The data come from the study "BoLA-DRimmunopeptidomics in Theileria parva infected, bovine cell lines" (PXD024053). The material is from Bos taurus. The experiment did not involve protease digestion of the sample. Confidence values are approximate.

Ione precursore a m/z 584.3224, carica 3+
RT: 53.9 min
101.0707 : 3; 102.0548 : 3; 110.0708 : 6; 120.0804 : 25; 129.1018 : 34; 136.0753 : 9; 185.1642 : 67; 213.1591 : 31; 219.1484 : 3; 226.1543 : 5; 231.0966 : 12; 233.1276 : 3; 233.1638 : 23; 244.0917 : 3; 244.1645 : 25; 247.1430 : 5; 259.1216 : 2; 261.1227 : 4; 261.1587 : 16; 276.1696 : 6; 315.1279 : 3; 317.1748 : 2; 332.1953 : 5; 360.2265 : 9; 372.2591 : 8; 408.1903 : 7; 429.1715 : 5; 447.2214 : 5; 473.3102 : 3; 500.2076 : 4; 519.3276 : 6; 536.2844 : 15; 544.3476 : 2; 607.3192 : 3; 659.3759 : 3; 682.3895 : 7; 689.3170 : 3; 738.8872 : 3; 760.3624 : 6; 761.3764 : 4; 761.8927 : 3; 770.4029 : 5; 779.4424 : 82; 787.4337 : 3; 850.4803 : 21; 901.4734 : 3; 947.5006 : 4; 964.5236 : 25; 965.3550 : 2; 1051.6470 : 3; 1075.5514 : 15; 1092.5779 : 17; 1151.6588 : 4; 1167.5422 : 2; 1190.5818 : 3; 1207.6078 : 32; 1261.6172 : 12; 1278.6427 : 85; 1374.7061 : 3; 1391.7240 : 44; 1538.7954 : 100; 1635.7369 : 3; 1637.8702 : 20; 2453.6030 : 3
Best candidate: IVFLADQNAPYFKPK
Probability correct: 99%
Alternatives: nothing close
PTMs: none | Calculated monoisotopic mass: 1749.9454 Da | Mass error: -0.0 ppm | Explained intensity: 92% | Cleavages seen: 13 of 14 | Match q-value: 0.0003 | Protein match: Integrin alpha FG-GAP repeat containing 1 (ITFG1, Q2TBX9) | Location: 74-88
Peaks accounted for:
mz,ion
244.1645,y2
372.2591,y3
519.3276,y4
682.3895,y5
779.4424,y6
850.4803,y7
964.5236,y8
1092.5779,y9
1207.6078,y10
1278.6427,y11
1391.7240,y12
1538.7954,y13
1637.8702,y14
213.1591,b2
360.2265,b3
473.3102,b4
544.3476,b5
659.3759,b6
787.4337,b7
901.4734,b8
129.1018,y1-H2O
226.1543,y2-H2O
947.5006,y8-NH3
1075.5514,y9-NH3
1190.5818,y10-NH3
1261.6172,y11-NH3
1374.7061,y12-NH3
770.4029,b7-NH3
185.1642,a2
219.1484,internal VF-CO
233.1276,internal PY-CO
233.1638,internal FL-CO
244.0917,internal DQ
247.1430,internal VF
261.1227,internal PY
261.1587,internal FL
276.1696,internal FK
315.1279,internal ADQ
332.1953,internal FLA
408.1903,internal PYF
429.1715,internal ADQN
447.2214,internal FLAD
536.2844,internal PYFK
101.0707,imm. Q
120.0804,imm. F
136.0753,imm. Y